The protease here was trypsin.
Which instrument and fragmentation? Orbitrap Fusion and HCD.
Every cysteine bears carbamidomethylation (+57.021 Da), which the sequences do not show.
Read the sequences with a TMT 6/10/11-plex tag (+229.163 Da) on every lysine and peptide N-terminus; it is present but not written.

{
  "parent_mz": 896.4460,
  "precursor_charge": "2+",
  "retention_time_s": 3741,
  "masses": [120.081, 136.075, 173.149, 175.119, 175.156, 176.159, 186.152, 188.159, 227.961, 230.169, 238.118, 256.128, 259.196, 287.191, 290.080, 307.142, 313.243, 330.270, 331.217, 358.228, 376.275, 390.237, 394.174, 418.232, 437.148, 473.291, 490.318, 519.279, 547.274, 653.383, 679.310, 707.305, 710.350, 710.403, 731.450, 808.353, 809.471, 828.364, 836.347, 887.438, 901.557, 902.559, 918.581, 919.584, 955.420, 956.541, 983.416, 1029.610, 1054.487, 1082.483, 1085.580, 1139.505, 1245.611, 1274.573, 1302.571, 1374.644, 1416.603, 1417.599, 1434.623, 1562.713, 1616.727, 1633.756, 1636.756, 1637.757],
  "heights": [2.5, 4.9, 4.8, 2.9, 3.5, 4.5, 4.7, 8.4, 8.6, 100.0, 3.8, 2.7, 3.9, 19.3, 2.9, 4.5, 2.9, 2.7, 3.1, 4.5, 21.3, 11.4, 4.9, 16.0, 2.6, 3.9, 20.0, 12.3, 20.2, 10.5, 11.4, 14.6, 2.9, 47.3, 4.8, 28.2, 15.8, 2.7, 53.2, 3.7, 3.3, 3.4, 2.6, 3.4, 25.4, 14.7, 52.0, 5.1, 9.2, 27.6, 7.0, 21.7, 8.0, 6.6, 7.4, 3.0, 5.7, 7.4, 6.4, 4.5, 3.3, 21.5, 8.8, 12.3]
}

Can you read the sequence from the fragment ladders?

The precursor has m/z 896.4460 and charge 2+, which gives a neutral mass of 1790.877 Da.

y series, reading in from the C-terminus, initial value water plus a proton (19.018):
y1 376.275: +357.257 = K(+229.16)
y2 490.318: +114.043 = N
y3 653.383: +163.065 = Y
y4 710.403: +57.020 = G
y5 809.471: +99.068 = V
y6 956.541: +147.070 = F
y7 1085.580: +129.039 = E
y8 1245.611: +160.031 = C(+57.02)
y9 1374.644: +129.033 = E
From the end of the y ladder to the whole peptide (MH+): 417.24 = a gap (could be G + M, or S + T, after taking off the terminal +229.16, in either order)

For the b series, read from the N-terminus and start from a proton (1.007):
b1 287.191: +286.184 = G with the terminal +229.16
b2 418.232: +131.041 = M
b3 547.274: +129.042 = E
b4 707.305: +160.031 = C(+57.02)
b5 836.347: +129.042 = E
b6 983.416: +147.069 = F
b7 1082.483: +99.067 = V
b8 1139.505: +57.022 = G
b9 1302.571: +163.066 = Y
b10 1416.603: +114.032 = N
Last b ion to whole peptide (MH+, less water): 357.27 = K(+229.16)

The matching sequence is GMECEFVGYNK, which has a calculated mass of 1790.874 Da.

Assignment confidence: 99%
Peak annotations: y1 376.275; y2 490.318; y3 653.383; y4 710.403; y5 809.471; y6 956.541; y7 1085.580; y8 1245.611; y9 1374.644; b1 287.191; b2 418.232; b3 547.274; b4 707.305; b5 836.347; b6 983.416; b7 1082.483; b8 1139.505; b9 1302.571; b10 1416.603; y2-NH3 473.291; a1 259.196; a2 390.237; a3 519.279; a4 679.310; a5 808.353; a6 955.420; a7 1054.487; a9 1274.573; prec-H2O^2 887.438; internal EC 290.080; internal CEF 437.148; imm F 120.081; imm Y 136.075; intact tag 230.169; b10 13C 1417.599